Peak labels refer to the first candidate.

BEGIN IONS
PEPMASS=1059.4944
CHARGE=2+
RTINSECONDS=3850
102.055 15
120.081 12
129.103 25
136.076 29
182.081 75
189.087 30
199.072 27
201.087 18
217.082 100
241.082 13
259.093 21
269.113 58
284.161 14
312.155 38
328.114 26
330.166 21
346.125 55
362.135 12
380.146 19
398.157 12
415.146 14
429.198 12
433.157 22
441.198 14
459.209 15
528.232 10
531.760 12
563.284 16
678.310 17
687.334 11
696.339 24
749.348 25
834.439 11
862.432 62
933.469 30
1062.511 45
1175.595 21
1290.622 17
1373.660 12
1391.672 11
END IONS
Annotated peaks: 102.06 Imm-E, 120.08 Imm-F, 136.08 Imm-Y, 182.08 y1+, 189.09 DT-CO internal, 199.07 DT-H2O internal, 201.09 AE internal, 217.08 DT internal, 241.08 EE-H2O internal, 259.09 EE internal, 269.11 y2+, 284.16 b3-NH3+, 312.16 LDT-H2O internal, 328.11 SEE-H2O internal, 330.17 LDT internal, 346.13 SEE internal, 380.15 y3-H2O+, 398.16 y3+, 429.20 AELD internal, 433.16 SEES internal, 459.21 ELDT internal, 531.76 b10++, 563.28 b5+, 678.31 b6+, 687.33 b13-H2O++, 696.34 b13++, 749.35 b7+, 834.44 a8+, 862.43 b8+, 933.47 b9+, 1062.51 b10+, 1175.60 b11+, 1290.62 b12+, 1373.66 b13-H2O+, 1391.67 b13+
Top candidate: KTAFDDAIAELDTLSEESY
Confidence: confident
Could also be: none
Modified residues: none | Chemical formula: C92H140N20O37 | Matched intensity: 93% | Cleavages seen: 12 of 18 | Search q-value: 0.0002 | Measured neutral mass: 2116.974 Da | Residues whose order the peaks leave open: K1-D5, L14-E16

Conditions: Sample organism: Macrostomum lignano. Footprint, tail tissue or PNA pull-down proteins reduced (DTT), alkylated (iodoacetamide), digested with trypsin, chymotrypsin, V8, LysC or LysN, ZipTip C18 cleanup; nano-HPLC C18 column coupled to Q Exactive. Experimental condition: strain: DV1; material: tail tissue; extract: deglycosylated. The proteins had been digested by Lys-N. Mass spectrometer Q Exactive, fragmentation HCD.